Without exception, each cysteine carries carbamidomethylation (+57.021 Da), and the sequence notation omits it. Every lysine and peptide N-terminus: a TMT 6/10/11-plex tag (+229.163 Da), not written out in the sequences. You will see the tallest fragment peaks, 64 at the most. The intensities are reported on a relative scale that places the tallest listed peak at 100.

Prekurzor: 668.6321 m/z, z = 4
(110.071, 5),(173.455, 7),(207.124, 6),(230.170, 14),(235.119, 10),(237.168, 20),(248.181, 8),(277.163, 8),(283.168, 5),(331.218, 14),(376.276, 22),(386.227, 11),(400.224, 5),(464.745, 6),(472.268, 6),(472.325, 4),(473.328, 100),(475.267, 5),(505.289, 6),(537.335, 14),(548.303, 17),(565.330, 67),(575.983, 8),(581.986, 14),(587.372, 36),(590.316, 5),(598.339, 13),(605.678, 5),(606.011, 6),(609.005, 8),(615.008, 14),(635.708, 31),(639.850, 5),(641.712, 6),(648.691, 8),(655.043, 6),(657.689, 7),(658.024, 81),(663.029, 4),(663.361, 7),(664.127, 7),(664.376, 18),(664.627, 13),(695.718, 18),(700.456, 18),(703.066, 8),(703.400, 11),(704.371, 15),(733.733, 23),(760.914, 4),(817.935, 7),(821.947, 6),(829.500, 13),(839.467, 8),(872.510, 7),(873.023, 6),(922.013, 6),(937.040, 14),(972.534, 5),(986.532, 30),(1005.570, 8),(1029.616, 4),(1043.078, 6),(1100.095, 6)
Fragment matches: 110.071 is H immonium | 207.124 is internal-PH-28 | 230.170 is intact tag | 235.119 is internal-PH | 237.168 is y2(2+) | 283.168 is b3(2+) | 331.218 is b1 | 376.276 is y1 | 400.224 is b5(2+) | 464.745 is b6(2+) | 472.268 is b8(3+) | 473.328 is y2 | 505.289 is b9(3+) | 537.335 is a3 | 548.303 is b10(3+) | 565.330 is b3 | 581.986 is b11(3+) | 587.372 is y3 | 615.008 is b12(3+) | 658.024 is b13(3+) | 664.127 is p-18(4+) | 664.376 is p-17(4+) | 664.627 is p-17(4+) iso1 | 695.718 is b14(3+) | 700.456 is y4 | 703.066 is y14(3+) | 703.400 is y14(3+) iso1 | 733.733 is b15(3+) | 821.947 is b10(2+) | 829.500 is y5 | 872.510 is y11(2+) | 922.013 is b12(2+) | 937.040 is y12(2+) | 986.532 is b13(2+) | 1005.570 is y13(2+) | 1029.616 is y7 | 1043.078 is b14(2+) | 1100.095 is b15(2+)
Best hit: TPHPHEEKVETVEINPK
Match probability: 0.99
Lower-ranked matches: none in contention
PTMs: only the fixed ones; Calculated monoisotopic mass: 2670.4950 Da; Error: +1.6 ppm; Share of listed intensity explained: 77%; Protein: POC1 centriolar protein homolog B (POC1B, Q8TC44); Organism: Homo sapiens; Precursor neutral mass: 2670.499 Da

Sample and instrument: organism=Homo sapiens. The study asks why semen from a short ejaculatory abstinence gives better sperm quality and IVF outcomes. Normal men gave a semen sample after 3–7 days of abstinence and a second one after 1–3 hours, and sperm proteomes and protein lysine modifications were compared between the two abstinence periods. Sample conditions: material: sperm from semen; clinical group: normal. Enzyme used for proteolysis: trypsin. Which instrument and fragmentation? Orbitrap Fusion and HCD.